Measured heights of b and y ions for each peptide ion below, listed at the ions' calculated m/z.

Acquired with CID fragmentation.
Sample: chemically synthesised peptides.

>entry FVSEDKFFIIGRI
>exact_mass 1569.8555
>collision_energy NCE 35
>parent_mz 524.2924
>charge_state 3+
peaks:
> (229.658,6.00) "y4^2"
> (247.144,14.00) "b2"
> (286.200,3.00) "y5^2"
> (288.203,1.00) "y2"
> (334.176,1.00) "b3"
> (345.224,24.00) "y3"
> (359.734,2.00) "y6^2"
> (427.208,54.00) "b7^2"
> (433.268,4.00) "y7^2"
> (458.309,58.01) "y4"
> (463.219,1.00) "b4"
> (497.316,5.00) "y8^2"
> (500.742,10.00) "b8^2"
> (554.829,4.00) "y9^2"
> (557.284,13.00) "b9^2"
> (571.393,10.00) "y5"
> (578.246,2.00) "b5"
> (613.826,9.00) "b10^2"
> (619.351,4.00) "y10^2"
> (642.337,9.00) "b11^2"
> (662.867,100.00) "y11^2"
> (706.341,2.00) "b6"
> (712.401,5.00) "y12^2"
> (718.461,2.00) "y6"
> (720.388,21.00) "b12^2"
> (853.409,2.00) "b7"
> (1000.477,6.00) "b8"
> (1113.562,5.00) "b9"

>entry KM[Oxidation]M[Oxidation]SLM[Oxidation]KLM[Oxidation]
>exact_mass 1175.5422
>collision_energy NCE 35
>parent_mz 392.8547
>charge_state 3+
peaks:
> (166.053,1.00) "y1"
> (212.090,1.00) "b3^2"
> (255.606,13.00) "b4^2"
> (276.138,2.00) "b2"
> (277.637,5.00) "y4^2"
> (279.137,2.00) "y2"
> (312.148,30.00) "b5^2"
> (334.180,3.00) "y5^2"
> (377.696,9.00) "y6^2"
> (385.666,5.00) "b6^2"
> (407.232,9.00) "y3"
> (423.173,2.00) "b3"
> (451.213,1.00) "y7^2"
> (506.255,8.00) "b8^2"
> (510.205,22.00) "b4"
> (524.731,2.00) "y8^2"
> (554.268,100.00) "y4"
> (623.289,3.00) "b5"

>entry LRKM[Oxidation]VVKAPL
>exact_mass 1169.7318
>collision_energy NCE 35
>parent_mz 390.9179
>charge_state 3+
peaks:
> (229.155,46.14) "y2"
> (264.181,11.54) "y5^2"
> (270.192,7.69) "b2"
> (273.165,7.69) "b4^2"
> (300.192,15.38) "y3"
> (313.715,11.54) "y6^2"
> (322.699,11.54) "b5^2"
> (372.233,11.54) "b6^2"
> (398.287,30.76) "b3"
> (428.287,19.23) "y4"
> (436.281,26.93) "b7^2"
> (451.281,15.38) "y8^2"
> (471.799,46.14) "b8^2"
> (520.326,100.00) "b9^2"
> (527.355,38.45) "y5"
> (529.331,46.14) "y9^2"
> (545.323,3.85) "b4"
> (626.424,11.54) "y6"
> (743.460,3.85) "b6"

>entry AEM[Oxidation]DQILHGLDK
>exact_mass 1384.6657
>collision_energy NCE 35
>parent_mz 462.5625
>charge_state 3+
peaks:
> (201.087,9.00) "b2"
> (285.156,3.00) "y5^2"
> (341.698,2.00) "y6^2"
> (398.240,3.00) "y7^2"
> (432.245,4.00) "y4"
> (519.783,13.00) "y9^2"
> (569.304,5.00) "y5"
> (591.208,2.00) "b5"
> (593.300,100.00) "y10^2"
> (620.287,4.00) "b11^2"
> (657.822,7.00) "y11^2"
> (682.388,3.00) "y6"
> (704.292,2.00) "b6"

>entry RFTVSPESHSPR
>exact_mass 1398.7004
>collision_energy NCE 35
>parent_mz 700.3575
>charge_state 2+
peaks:
> (272.172,11.00) "y2"
> (304.177,3.00) "b2"
> (344.692,1.00) "b6^2"
> (359.204,6.00) "y3"
> (405.224,8.00) "b3"
> (448.715,3.00) "y8^2"
> (496.263,9.00) "y4"
> (498.249,3.00) "y9^2"
> (504.293,7.00) "b4"
> (521.259,8.00) "b9^2"
> (548.773,4.00) "y10^2"
> (564.775,29.00) "b10^2"
> (583.295,100.00) "y5"
> (591.325,13.00) "b5"
> (613.302,13.00) "b11^2"
> (622.307,9.00) "y11^2"
> (688.378,3.00) "b6"
> (712.337,2.00) "y6"
> (809.390,20.00) "y7"
> (817.420,87.01) "b7"
> (896.422,18.01) "y8"
> (904.452,12.00) "b8"
> (995.490,8.00) "y9"
> (1041.511,20.00) "b9"
> (1096.538,17.00) "y10"
> (1128.543,32.01) "b10"
> (1225.596,10.00) "b11"
> (1243.607,43.99) "y11"

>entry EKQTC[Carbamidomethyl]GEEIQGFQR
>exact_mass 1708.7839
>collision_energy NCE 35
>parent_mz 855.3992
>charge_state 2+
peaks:
> (303.178,9.52) "y2"
> (386.203,23.80) "b3"
> (450.246,9.52) "y3"
> (507.267,90.48) "y4"
> (612.277,4.76) "y10^2"
> (635.326,95.21) "y5"
> (647.282,9.52) "b5"
> (726.830,14.28) "y12^2"
> (748.410,57.13) "y6"
> (790.878,52.39) "y13^2"
> (833.346,19.04) "b7"
> (877.453,66.65) "y7"
> (962.388,14.28) "b8"
> (1006.495,23.80) "y8"
> (1063.517,100.00) "y9"
> (1075.472,23.80) "b9"
> (1203.531,23.80) "b10"
> (1223.547,71.44) "y10"
> (1324.595,95.21) "y11"
> (1407.621,9.52) "b12"
> (1452.654,38.09) "y12"
> (1535.679,9.52) "b13"

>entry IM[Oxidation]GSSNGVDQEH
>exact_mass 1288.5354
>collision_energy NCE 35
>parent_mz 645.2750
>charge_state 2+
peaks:
> (261.127,10.00) "b2"
> (318.148,7.00) "b3"
> (399.672,3.00) "y7^2"
> (405.180,9.00) "b4"
> (413.178,7.00) "y3"
> (528.205,28.00) "y4"
> (588.733,37.01) "y11^2"
> (606.255,25.00) "b6"
> (627.273,91.99) "y5"
> (663.277,21.00) "b7"
> (684.295,17.00) "y6"
> (762.345,2.00) "b8"
> (798.338,8.00) "y7"
> (877.372,9.00) "b9"
> (885.370,25.00) "y8"
> (972.402,1.00) "y9"
> (1005.431,4.00) "b10"
> (1029.423,100.00) "y10"
> (1134.473,14.00) "b11"

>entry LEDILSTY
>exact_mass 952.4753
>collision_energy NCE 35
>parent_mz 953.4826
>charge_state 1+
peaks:
> (283.129,1.00) "y2"
> (358.161,23.00) "b3"
> (370.161,2.00) "y3"
> (471.245,37.99) "b4"
> (483.245,12.00) "y4"
> (584.329,100.00) "b5"
> (596.329,12.00) "y5"
> (671.361,40.99) "b6"
> (711.356,5.00) "y6"
> (772.409,97.02) "b7"

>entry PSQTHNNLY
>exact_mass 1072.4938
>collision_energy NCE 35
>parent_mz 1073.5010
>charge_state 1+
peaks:
> (523.251,3.00) "y4"
> (551.257,10.00) "b5"
> (660.310,15.00) "y5"
> (665.300,15.00) "b6"
> (761.358,18.01) "y6"
> (779.343,21.00) "b7"
> (889.416,5.00) "y7"
> (892.427,100.00) "b8"
> (976.448,4.00) "y8"